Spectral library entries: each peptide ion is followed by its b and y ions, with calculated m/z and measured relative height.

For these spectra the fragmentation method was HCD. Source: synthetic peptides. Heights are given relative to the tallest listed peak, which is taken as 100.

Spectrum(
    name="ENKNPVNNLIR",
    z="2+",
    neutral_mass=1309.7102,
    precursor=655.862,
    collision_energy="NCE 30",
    x=[1067.63,939.54,825.49,728.44,629.37,591.34,534.32,515.33,486.23,470.27,413.25,401.29,372.19,288.20,244.09,175.12],
    int=[3,36,100,4,10,4,12,2,15,2,3,1,4,2,3,6],
    annotation=["y9","y8","y7","y6","y5","y10++","y9++","y4","b4","y8++","y7++","y3","b3","y2","b2","y1"]
)

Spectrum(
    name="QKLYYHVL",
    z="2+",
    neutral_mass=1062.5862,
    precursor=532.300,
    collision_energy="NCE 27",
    x=[935.53,932.50,833.43,807.44,696.37,694.36,533.31,531.29,468.27,466.75,417.22,370.24,368.23,257.16,231.17,132.10],
    int=[9,1,20,100,4,74,4,54,13,29,41,18,50,7,46,13],
    annotation=["y7","b7","b6","y6","b5","y5","b4","y4","y7++","b7++","b6++","b3","y3","b2","y2","y1"]
)

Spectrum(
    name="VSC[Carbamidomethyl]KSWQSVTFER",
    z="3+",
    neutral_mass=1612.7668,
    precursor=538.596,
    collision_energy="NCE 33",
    x=[1267.64,1139.55,1052.52,963.44,876.40,866.44,757.86,748.34,738.38,714.34,651.35,634.33,562.27,552.28,482.22,475.23,451.23,438.71,374.68,347.14,326.18,304.16,276.64,226.12,187.11,175.12],
    int=[3,29,14,5,3,19,44,5,74,21,27,20,6,100,3,3,26,3,2,2,2,10,4,2,29,26],
    annotation=["y10","y9","y8","b8","b7","y7","y12++","b6","y6","y11++","y5","y10++","b5","y4","b8++","b4","y3","b7++","b6++","b3","y5++","y2","y4++","y3++","b2","y1"]
)

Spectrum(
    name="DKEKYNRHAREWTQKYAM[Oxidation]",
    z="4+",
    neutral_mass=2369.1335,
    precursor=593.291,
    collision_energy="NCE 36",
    x=[986.00,921.95,752.38,735.70,718.84,714.36,712.02,709.68,666.66,657.67,656.31,623.97,614.97,572.29,536.27,501.27,476.58,467.74,400.15,373.17,244.13,237.09,166.05],
    int=[5,10,5,18,10,5,10,100,43,20,5,12,10,12,8,5,2,5,5,10,15,27,92],
    annotation=["b15++","b14++","y17+++","b17+++","y11++","b11++","b16+++","y16+++","y15+++","b15+++","y5","y14+++","b14+++","b13+++","b8++","b4","b11+++","b7++","y3","b3","b2","y2","y1"]
)

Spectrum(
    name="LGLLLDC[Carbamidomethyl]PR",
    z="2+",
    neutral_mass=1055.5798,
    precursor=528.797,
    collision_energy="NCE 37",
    x=[943.50,886.48,773.40,660.31,547.23,432.20,397.28,284.20,272.17,175.12,171.11],
    int=[34,9,66,100,52,72,4,42,14,9,20],
    annotation=["y8","y7","y6","y5","y4","y3","b4","b3","y2","y1","b2"]
)

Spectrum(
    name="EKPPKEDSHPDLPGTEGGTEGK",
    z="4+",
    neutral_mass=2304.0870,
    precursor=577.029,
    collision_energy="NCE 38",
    x=[1088.53,1048.51,932.43,927.43,835.38,778.36,764.38,741.35,687.34,683.32,677.31,630.80,629.30,573.28,548.27,524.76,491.25,466.72,452.25,434.22,355.20,333.18,258.14,204.13,147.11],
    int=[5,5,8,2,11,6,4,2,13,2,44,13,3,4,100,3,22,5,4,14,7,17,5,50,17],
    annotation=["y21++","b9","y10","y18++","y9","y8","b14++","y15++","b12++","y20+++","y7","b11++","y13++","b10++","y6","b9++","y5","y10++","b4","y4","b3","y3","b2","y2","y1"]
)